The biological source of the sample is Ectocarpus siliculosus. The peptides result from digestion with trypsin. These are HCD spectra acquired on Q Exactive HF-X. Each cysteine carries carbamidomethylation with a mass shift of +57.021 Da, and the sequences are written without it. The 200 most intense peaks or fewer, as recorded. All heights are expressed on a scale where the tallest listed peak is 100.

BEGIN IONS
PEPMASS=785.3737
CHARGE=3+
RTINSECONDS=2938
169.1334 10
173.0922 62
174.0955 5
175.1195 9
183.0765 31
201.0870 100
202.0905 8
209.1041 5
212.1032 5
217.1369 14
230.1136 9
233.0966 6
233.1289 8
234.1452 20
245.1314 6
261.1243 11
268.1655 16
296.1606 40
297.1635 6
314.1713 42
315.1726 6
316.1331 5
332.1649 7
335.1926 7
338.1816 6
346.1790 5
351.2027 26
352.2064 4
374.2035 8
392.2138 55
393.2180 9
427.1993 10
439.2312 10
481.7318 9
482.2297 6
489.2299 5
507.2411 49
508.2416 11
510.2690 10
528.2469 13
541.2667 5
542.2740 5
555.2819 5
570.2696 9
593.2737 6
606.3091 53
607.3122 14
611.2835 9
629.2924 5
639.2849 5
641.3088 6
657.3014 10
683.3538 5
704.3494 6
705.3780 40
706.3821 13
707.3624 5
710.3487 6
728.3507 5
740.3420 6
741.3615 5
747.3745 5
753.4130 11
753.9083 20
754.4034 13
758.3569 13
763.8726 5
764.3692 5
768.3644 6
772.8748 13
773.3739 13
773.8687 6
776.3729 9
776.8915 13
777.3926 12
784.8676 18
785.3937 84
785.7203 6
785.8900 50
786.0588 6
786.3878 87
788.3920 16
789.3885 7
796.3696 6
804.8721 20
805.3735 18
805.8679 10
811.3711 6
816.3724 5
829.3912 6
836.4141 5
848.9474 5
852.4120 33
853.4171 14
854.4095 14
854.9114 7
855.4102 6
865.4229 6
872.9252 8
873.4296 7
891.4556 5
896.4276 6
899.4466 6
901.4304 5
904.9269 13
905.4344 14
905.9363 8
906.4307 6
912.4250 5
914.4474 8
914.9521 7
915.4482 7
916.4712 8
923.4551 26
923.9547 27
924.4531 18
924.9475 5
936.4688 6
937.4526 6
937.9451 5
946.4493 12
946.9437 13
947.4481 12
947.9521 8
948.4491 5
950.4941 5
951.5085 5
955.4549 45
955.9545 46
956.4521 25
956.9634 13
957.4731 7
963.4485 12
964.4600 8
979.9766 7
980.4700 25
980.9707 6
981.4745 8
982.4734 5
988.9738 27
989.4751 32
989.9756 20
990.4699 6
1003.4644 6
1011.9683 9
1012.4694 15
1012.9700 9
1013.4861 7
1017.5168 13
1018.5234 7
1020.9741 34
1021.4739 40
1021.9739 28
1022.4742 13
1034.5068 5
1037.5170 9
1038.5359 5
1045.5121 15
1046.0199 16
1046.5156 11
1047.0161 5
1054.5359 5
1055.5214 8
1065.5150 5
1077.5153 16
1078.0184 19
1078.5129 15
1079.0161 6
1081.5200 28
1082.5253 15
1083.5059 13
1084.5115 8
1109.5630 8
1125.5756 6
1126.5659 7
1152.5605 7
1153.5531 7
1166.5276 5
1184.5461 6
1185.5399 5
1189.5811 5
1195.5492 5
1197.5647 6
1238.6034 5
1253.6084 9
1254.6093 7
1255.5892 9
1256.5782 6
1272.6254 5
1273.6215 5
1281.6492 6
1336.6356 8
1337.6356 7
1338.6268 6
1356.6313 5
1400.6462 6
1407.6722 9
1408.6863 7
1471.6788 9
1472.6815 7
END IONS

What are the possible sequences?
* EALMTTVHAM(ox)TATQM(ox)VVDGTSK 0.99

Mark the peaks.
| m/z | ion |
|---|---|
| 173.09 | a2 |
| 174.10 | a2 iso1 |
| 183.08 | b2-H2O |
| 201.09 | b2 |
| 202.09 | b2 iso1 |
| 209.10 | internal-HA |
| 212.10 | internal-TQ-H2O |
| 217.14 | internal-LM-CO |
| 230.11 | internal-TQ |
| 233.10 | internal-MT |
| 234.15 | y2 |
| 245.13 | internal-LM |
| 296.16 | b3-H2O |
| 297.16 | b3-H2O iso1 |
| 314.17 | b3 |
| 315.17 | b3 iso1 |
| 335.19 | y3 |
| 338.18 | internal-TVH |
| 346.18 | internal-LMT |
| 374.20 | y4-H2O |
| 392.21 | y4 |
| 393.22 | y4 iso1 |
| 427.20 | b4-H2O |
| 439.23 | internal-TTVH |
| 481.73 | y9-H2O(2+) |
| 482.23 | y9-H2O(2+) iso1 |
| 489.23 | y5-H2O |
| 507.24 | y5 |
| 508.24 | y5 iso1 |
| 528.25 | b5-H2O |
| 541.27 | y10(2+) |
| 606.31 | y6 |
| 607.31 | y6 iso1 |
| 629.29 | b6-H2O |
| 705.38 | y7 |
| 706.38 | y7 iso1 |
| 772.87 | y15-CH4SO(2+) |
| 773.37 | y15-CH4SO(2+) iso1 |
| 773.87 | y15-CH4SO(2+) iso2 |
| 804.87 | y15(2+) |
| 805.37 | y15(2+) iso1 |
| 805.87 | y15(2+) iso2 |
| 816.37 | b15-H2O(2+) |
| 852.41 | y8 |
| 853.42 | y8 iso1 |
| 854.41 | y16(2+) |
| 854.91 | y16(2+) iso1 |
| 855.41 | y16(2+) iso2 |
| 865.42 | b8-H2O |
| 872.93 | y17-CH4SO(2+) |
| 873.43 | y17-CH4SO(2+) iso1 |
| 904.93 | y17(2+) |
| 905.43 | y17(2+) iso1 |
| 905.94 | y17(2+) iso2 |
| 906.43 | y17(2+) iso3 |
| 916.47 | y9-CH4SO |
| 923.46 | y18-CH4SO(2+) |
| 923.95 | y18-CH4SO(2+) iso1 |
| 924.45 | y18-CH4SO(2+) iso2 |
| 924.95 | y18-CH4SO(2+) iso3 |
| 936.47 | b9-H2O |
| 946.45 | y18-H2O(2+) |
| 946.94 | y18-H2O(2+) iso1 |
| 947.45 | y18-H2O(2+) iso2 |
| 947.95 | y18-H2O(2+) iso3 |
| 955.45 | y18(2+) |
| 955.95 | y18(2+) iso1 |
| 956.45 | y18(2+) iso2 |
| 963.45 | y9-NH3 |
| 964.46 | y9-NH3 iso1 |
| 980.47 | y9 |
| 981.47 | y9 iso1 |
| 982.47 | y9 iso2 |
| 988.97 | y19-CH4SO(2+) |
| 989.48 | y19-CH4SO(2+) iso1 |
| 989.98 | y19-CH4SO(2+) iso2 |
| 990.47 | y19-CH4SO(2+) iso3 |
| 1011.97 | y19-H2O(2+) |
| 1012.47 | y19-NH3(2+) |
| 1012.97 | y19-NH3(2+) iso1 |
| 1017.52 | y10-CH4SO |
| 1018.52 | y10-CH4SO iso1 |
| 1020.97 | y19(2+) |
| 1021.47 | y19(2+) iso1 |
| 1021.97 | y19(2+) iso2 |
| 1022.47 | y19(2+) iso3 |
| 1045.51 | y20-CH4SO(2+) |
| 1046.02 | y20-CH4SO(2+) iso1 |
| 1046.52 | y20-CH4SO(2+) iso2 |
| 1047.02 | y20-CH4SO(2+) iso3 |
| 1077.52 | y20(2+) |
| 1078.02 | y20(2+) iso1 |
| 1078.51 | y20(2+) iso2 |
| 1079.02 | y20(2+) iso3 |
| 1081.52 | y10 |
| 1082.53 | y10 iso1 |
| 1083.51 | b10-H2O |
| 1084.51 | b10-H2O iso1 |
| 1152.56 | y11 |
| 1184.55 | b11-H2O |
| 1185.54 | b11-H2O iso1 |
| 1253.61 | y12 |
| 1254.61 | y12 iso1 |
| 1255.59 | b12-H2O |
| 1336.64 | y13-CH4SO |
| 1337.64 | y13-CH4SO iso1 |
| 1356.63 | b13-H2O |
| 1400.65 | y13 |
| 1407.67 | y14-CH4SO |
| 1408.69 | y14-CH4SO iso1 |
| 1471.68 | y14 |
| 1472.68 | y14 iso1 |

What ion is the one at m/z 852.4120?
m/z 852.4120 is labelled y8, which refers to the last 8 residues (MVVDGTSK), charge 1+.

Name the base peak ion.
The ion at m/z 201.0870 is b2, corresponding to the first 2 residues (EA), charge 1+.

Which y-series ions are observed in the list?
y2, y3, y4, y5, y6, y7, y8, y9, y10, y11, y12, y13, y14, y15, y16, y17, y18, y19 and y20.